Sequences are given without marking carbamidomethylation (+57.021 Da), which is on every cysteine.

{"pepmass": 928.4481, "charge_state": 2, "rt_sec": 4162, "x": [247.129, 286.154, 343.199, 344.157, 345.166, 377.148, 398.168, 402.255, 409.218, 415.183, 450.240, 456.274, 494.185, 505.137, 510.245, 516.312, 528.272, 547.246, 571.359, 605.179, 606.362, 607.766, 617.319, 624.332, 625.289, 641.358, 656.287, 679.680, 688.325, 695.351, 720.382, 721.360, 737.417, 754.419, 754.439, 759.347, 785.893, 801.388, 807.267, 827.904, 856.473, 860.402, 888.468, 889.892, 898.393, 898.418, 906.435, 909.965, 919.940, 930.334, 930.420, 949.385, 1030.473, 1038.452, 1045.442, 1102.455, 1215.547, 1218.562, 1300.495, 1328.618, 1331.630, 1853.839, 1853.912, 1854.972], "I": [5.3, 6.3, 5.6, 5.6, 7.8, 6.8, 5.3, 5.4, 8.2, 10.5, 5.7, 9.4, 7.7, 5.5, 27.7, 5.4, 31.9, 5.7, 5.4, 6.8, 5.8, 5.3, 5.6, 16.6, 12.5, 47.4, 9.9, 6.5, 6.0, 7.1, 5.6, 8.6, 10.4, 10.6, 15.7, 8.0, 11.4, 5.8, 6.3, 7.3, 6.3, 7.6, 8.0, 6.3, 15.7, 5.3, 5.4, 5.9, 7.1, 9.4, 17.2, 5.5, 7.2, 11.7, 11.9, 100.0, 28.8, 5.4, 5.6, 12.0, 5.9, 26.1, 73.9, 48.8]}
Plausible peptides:
1. ANTQLLLGM(+15.99)CLDTYAR, high
Mods: oxidation on M9
Precursor mass error: -8.2 ppm
Bond coverage: 8 of 15
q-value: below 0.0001
Species: Bos taurus
Neutral mass: 1854.882 Da
Labelled peaks: 409.218 y3, 625.289 y5, 898.418 y7, 1045.442 y8, 1102.455 y9, 1215.547 y10, 1328.618 y11, 721.360 y12 2+, 415.183 b4, 528.272 b5, 641.358 b6, 754.439 b7, 398.168 b4-NH3, 624.332 b6-NH3, 737.417 b7-NH3, 919.940 parent-NH3 2+, 344.157 int. NTQ

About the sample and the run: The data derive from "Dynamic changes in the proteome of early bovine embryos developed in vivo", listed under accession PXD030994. Species sampled: Bos taurus. Sample details: strain: Holstein (donor dams); material: pooled embryos; setting: developed in vivo; time: blastocyst. Enzyme: trypsin. Tandem mass spectra were obtained on timsTOF Pro.